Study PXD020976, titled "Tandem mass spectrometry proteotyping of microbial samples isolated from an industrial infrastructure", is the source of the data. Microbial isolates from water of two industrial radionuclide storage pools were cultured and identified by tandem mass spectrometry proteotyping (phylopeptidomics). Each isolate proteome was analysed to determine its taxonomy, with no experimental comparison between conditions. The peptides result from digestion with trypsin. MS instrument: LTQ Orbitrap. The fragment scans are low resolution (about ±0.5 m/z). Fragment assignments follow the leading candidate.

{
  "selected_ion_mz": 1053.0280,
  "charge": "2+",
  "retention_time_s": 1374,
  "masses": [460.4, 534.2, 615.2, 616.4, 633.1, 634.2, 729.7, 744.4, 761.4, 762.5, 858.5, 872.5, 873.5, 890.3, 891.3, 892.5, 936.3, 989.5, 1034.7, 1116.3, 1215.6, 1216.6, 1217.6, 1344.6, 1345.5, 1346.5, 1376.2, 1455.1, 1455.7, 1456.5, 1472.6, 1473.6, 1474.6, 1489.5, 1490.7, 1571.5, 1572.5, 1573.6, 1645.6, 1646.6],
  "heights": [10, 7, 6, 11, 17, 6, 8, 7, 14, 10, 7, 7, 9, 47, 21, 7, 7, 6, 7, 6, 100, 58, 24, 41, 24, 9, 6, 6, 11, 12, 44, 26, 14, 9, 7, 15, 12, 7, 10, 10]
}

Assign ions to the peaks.
y4	460.4
y6	616.4
y7	729.7
y8	858.5
y9	989.5
y11	1215.6
y12	1344.6
y13	1472.6
y14	1571.5
y17^2	936.3
b5	534.2
b6	633.1
b7	761.4
b8	890.3
b10	1116.3
b13	1489.5
b15	1645.6
y13-NH3	1455.7
b6-H2O	615.2
b7-NH3	744.4
b8-H2O	872.5
b8-NH3	873.5
b6+i	634.2
b8+i	891.3
y11+i	1216.6
y12+i	1345.5
y13+i	1473.6
b13+i	1490.7
y14+i	1572.5
b15+i	1646.6

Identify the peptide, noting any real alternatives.
AYGELVQEPEMELGVDVVK (almost certain, 99%)